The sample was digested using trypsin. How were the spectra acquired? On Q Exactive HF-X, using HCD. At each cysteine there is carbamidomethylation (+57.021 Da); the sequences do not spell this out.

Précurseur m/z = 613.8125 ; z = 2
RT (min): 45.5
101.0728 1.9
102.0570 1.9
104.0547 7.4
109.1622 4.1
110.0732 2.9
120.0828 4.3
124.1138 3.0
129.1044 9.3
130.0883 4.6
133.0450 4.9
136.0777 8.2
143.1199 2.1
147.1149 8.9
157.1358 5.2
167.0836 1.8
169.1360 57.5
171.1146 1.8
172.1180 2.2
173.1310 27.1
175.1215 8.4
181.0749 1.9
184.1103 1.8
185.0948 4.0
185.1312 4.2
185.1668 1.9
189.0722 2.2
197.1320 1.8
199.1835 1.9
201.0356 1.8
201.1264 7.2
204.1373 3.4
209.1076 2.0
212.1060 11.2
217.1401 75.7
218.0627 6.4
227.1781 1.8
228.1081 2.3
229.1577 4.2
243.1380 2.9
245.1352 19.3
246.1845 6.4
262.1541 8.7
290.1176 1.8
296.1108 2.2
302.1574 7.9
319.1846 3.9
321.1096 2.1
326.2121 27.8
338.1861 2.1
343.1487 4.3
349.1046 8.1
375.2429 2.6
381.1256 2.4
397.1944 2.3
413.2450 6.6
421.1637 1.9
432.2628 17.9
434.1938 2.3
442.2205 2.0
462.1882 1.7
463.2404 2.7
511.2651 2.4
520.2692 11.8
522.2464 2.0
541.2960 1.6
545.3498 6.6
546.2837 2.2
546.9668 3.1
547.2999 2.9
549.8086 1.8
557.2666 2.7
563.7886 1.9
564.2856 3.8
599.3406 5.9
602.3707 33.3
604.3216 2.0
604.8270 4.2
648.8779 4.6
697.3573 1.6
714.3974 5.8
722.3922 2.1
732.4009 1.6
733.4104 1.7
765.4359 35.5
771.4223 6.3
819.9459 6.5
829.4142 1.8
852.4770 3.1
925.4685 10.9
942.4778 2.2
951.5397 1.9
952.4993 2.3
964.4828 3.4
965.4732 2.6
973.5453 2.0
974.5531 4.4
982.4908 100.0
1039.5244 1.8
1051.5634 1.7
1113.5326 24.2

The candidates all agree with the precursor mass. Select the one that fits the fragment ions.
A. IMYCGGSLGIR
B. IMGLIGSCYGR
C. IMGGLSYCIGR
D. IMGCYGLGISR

The answer is IMGCYGLGISR, option D. Matched b and y fragment ions: 7 for A, 8 for B, 8 for C and 15 for D.

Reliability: 99%
Fragment ions:
y9 982.4908
a2 217.1401
y7 765.4359
y6 602.3707
internal-IS-CO 173.1310
y10 1113.5326
b2 245.1352
y4 432.2628
y8 925.4685
y2 262.1541
y1 175.1215
imm. Y 136.0777
internal-MGC 349.1046
b3 302.1574
imm. M 104.0547
internal-IS 201.1264
y5 545.3498
internal-GC 218.0627
imm. C(cam) 133.0450
y9-H2O 964.4828
y10++ 557.2666
y8++ 463.2404
y3 375.2429
b9 965.4732
internal-GCY 381.1256
a4 434.1938
internal-MG 189.0722
internal-GL-CO 143.1199
internal-GL 171.1146
b4 462.1882